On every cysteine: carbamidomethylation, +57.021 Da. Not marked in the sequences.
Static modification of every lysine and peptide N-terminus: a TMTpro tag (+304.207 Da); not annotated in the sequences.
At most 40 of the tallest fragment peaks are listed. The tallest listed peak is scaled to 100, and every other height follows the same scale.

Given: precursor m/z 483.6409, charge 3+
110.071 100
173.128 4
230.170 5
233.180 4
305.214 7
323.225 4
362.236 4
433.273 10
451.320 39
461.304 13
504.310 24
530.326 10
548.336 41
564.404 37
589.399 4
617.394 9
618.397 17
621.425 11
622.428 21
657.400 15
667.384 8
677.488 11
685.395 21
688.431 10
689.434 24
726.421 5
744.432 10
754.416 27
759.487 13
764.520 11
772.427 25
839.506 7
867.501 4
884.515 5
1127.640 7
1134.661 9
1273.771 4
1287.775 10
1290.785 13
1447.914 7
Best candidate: GVSHSILK
Certainty: almost certain, 99%
Next best: none in contention
Precursor mass error: +0.1 ppm
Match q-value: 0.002
Neutral mass: 1447.901 Da
Fragment assignments: y1 451.320, y2 564.404, y3 677.488, y4 764.520, b1 362.236, b2 461.304, b3 548.336, b4 685.395, b5 772.427, b3-H2O 530.326, b4-H2O 667.384, b5-H2O 754.416, b6-H2O 867.501, a4 657.400, a5 744.432, immonium H 110.071, tag ion 305.214

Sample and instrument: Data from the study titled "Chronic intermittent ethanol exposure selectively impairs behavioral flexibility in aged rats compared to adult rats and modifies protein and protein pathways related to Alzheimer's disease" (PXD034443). Species: Rattus norvegicus. Sample conditions: material: hippocampus; time: aged (70 weeks old at start); tmt mix: ethanol gavage and water gavage rats; fraction: 13. Protease used: trypsin. Instrument for these spectra: Q Exactive HF.